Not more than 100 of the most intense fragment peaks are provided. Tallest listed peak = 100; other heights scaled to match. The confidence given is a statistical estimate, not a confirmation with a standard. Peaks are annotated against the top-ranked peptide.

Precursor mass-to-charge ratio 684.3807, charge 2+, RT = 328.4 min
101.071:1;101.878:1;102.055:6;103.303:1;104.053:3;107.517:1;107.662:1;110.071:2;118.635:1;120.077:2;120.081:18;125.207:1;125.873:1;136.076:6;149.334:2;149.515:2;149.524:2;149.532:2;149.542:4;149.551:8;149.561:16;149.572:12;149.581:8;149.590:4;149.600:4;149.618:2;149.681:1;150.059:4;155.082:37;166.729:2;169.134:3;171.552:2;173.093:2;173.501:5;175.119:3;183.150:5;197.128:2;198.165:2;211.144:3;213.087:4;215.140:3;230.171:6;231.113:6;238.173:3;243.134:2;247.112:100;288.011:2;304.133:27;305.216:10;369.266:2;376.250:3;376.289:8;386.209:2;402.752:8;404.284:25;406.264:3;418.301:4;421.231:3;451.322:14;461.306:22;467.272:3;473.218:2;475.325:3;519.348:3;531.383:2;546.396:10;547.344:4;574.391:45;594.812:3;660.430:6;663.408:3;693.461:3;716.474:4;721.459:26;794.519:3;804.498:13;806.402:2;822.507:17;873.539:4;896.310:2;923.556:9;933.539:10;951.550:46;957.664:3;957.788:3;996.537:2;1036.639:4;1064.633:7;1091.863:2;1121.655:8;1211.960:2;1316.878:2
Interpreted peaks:
  247.112 y2
  951.550 b6
  574.391 b3
  155.082 int(GP)
  304.133 y3
  721.459 b4
  404.284 b1
  461.306 b2
  120.081 immonium F
  822.507 b5
  804.498 b5-H2O
  546.396 a3
  305.216 tag ion
  933.539 b6-H2O
  923.556 a6
  1121.655 b8
  376.289 a1
  1064.633 b7
  102.055 immonium E
  150.059 y1
  1036.639 a7
  215.140 int(EI-CO)
  104.053 immonium M
  693.461 a4
  243.134 int(EI)
Ranked matches:
  (tmtpro)-VGLFTEIGPM (confident)
Modified residues: a TMTpro tag on the N-terminus | Error: -1.7 ppm | Protein: DNA-directed RNA polymerase II subunit RPB7 (Polr2g, P62488) | Organism: Mus musculus | Residues the ladder does not order: none

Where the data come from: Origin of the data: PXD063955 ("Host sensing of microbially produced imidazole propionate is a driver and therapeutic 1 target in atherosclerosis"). The sample was sourced from Mus musculus. Enzymatic digestion was performed using trypsin. The measurements used Orbitrap Fusion as the mass spectrometer and HCD for fragmentation.